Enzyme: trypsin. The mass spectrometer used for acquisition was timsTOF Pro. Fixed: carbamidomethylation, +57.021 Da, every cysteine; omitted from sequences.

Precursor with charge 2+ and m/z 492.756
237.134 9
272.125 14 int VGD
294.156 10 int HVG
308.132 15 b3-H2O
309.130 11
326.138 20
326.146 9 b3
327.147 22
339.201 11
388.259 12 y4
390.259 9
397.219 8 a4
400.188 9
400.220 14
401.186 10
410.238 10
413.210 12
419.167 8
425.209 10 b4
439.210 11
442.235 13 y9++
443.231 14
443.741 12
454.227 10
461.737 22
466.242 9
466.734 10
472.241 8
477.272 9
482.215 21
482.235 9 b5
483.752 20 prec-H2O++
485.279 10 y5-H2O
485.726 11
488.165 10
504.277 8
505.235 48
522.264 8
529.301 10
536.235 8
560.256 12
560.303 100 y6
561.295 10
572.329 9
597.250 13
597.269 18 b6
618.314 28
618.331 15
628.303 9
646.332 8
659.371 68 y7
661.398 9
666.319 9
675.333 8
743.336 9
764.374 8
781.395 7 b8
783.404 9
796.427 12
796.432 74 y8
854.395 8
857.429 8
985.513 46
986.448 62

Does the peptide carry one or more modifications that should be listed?
Modifications to report: none.

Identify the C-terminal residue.
K = lysine.

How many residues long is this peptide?
A total of 10 residues.

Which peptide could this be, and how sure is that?
- TSHVGDLAGK - 0.99